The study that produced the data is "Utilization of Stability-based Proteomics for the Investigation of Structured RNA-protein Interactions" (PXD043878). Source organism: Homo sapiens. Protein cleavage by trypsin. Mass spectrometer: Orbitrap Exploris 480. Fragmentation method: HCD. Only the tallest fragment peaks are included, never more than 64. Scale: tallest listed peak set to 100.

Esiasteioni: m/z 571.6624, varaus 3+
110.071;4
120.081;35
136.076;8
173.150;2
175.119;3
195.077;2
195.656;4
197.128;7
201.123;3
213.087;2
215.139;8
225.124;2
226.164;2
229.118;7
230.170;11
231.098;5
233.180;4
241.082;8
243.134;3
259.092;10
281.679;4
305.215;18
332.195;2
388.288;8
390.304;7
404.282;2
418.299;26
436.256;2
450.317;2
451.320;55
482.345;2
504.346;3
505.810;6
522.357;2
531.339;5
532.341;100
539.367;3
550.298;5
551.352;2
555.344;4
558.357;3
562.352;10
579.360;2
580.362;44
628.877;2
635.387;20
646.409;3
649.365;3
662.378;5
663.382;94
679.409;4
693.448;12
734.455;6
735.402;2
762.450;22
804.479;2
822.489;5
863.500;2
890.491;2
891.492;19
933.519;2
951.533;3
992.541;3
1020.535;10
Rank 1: [TMTpro]-INMVEELEK[TMTpro] (confidence 0.99)
Mods: a TMTpro tag on the N-terminus and a TMTpro tag on K9
Chemical formula: C63[13C]14H131N13[15N]4O23S
Theoretical neutral mass: 1711.9676 Da
Mass error: -1.3 ppm
Share of listed intensity explained: 77%
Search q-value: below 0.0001
From protein: Lysine--tRNA ligase (KARS1, Q15046)
Position in protein: 394-402
Taxon: Homo sapiens
Residues the ladder does not order: none
Peak assignments: int(VE-CO) at 201.123 | int(EL-CO) at 215.139 | int(EL-H2O) at 225.124 | y1++ at 226.164 | int(VE) at 229.118 | int(EE-CO) at 231.098 | int(EE-H2O) at 241.082 | int(EL) at 243.134 | int(EE) at 259.092 | y2-H2O++ at 281.679 | tag ion at 305.215 | a1+ at 390.304 | b1+ at 418.299 | y1+ at 451.320 | a2+ at 504.346 | b2+ at 532.341 | y2-H2O+ at 562.352 | y2+ at 580.362 | a3+ at 635.387 | b3+ at 663.382 | y3+ at 693.448 | a4+ at 734.455 | b4+ at 762.450 | y4-H2O+ at 804.479 | y4+ at 822.489 | a5+ at 863.500 | b5+ at 891.492 | y5-H2O+ at 933.519 | y5+ at 951.533 | a6+ at 992.541 | b6+ at 1020.535